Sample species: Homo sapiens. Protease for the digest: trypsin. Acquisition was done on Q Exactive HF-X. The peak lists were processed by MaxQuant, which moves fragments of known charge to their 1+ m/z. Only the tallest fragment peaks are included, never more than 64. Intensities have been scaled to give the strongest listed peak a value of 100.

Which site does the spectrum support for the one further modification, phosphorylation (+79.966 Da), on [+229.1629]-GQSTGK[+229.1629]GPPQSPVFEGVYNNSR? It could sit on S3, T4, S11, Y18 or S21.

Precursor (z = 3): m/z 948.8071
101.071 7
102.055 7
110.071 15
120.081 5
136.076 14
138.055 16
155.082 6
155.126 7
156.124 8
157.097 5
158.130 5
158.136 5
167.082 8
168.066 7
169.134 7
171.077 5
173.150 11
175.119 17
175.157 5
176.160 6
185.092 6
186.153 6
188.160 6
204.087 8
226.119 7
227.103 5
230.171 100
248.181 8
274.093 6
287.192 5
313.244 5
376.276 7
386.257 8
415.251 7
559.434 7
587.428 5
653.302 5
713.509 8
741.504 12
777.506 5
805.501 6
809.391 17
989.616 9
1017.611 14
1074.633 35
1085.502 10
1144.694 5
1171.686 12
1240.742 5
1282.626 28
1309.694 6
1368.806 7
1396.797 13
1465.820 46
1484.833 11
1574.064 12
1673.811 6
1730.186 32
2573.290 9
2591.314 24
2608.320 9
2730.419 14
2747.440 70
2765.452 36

The site of modification is S11; the peptide is [+229.1629]-GQSTGK[+229.1629]GPPQS[+79.9663]PVFEGVYNNSR. The observation of b6 at 1017.611, b7 at 1074.633 and b10 at 1396.797 is consistent with S11 and inconsistent with T4. The ions y5 at 653.302, y7 at 809.391 and y9 at 1085.502 fit S11 and not Y18. The evidence from b6 at 1017.611, b7 at 1074.633 and b10 at 1396.797 fits S11 and not S3.

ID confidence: confident, 99%
Peak assignments: y1 at 175.12; y5 at 653.30; y7 at 809.39; y9 at 1085.50; b1 at 287.19; b2 at 415.25; b6 at 1017.61; b7 at 1074.63; b8 at 1171.69; b10 at 1396.80; b11-98 at 1465.82; a6 at 989.62; a10 at 1368.81; imm(Q) at 101.07; imm(E) at 102.06; imm(F) at 120.08; imm(Y) at 136.08; intact tag at 230.17